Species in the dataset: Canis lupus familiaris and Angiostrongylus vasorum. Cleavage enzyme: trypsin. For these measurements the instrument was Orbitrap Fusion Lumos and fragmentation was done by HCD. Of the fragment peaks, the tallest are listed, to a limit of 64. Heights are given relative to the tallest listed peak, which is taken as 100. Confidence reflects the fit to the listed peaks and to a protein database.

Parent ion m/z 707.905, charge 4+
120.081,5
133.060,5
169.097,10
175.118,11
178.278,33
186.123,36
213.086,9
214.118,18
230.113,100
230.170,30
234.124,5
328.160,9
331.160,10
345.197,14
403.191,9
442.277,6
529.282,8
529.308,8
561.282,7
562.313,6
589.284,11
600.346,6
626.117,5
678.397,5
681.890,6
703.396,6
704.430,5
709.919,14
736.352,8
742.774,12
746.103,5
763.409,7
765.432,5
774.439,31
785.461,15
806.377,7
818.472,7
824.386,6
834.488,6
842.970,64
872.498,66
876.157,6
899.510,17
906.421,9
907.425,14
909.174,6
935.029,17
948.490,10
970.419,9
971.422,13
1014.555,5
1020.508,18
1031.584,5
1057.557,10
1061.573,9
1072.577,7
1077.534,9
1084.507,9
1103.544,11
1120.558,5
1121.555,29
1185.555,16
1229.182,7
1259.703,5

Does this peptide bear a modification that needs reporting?
Yes, specifically a TMT 6/10/11-plex tag on K6 and a TMT 6/10/11-plex tag on K11.

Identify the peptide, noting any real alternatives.
NVNFQK(tmt)AIHEK(tmt)LGQYASPVAR - 99%

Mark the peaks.
| m/z | ion |
|---|---|
| 175.118 | y1 |
| 442.277 | y4 |
| 529.308 | y5 |
| 600.346 | y6 |
| 763.409 | y7 |
| 948.490 | y9 |
| 1061.573 | y10 |
| 709.919 | y11(2+) |
| 774.439 | y12(2+) |
| 842.970 | y13(2+) |
| 562.313 | y13(3+) |
| 899.510 | y14(2+) |
| 935.029 | y15(2+) |
| 742.774 | y16(3+) |
| 785.461 | y17(3+) |
| 834.488 | y18(3+) |
| 626.117 | y18(4+) |
| 872.498 | y19(3+) |
| 214.118 | b2 |
| 328.160 | b3 |
| 1031.584 | b7 |
| 765.432 | y12-H2O(2+) |
| 1014.555 | b7-NH3 |
| 186.123 | a2 |
| 703.396 | prec-H2O(4+) |
| 704.430 | int. FQK(tmt)A |
| 120.081 | immonium F |
| 230.170 | tag ion |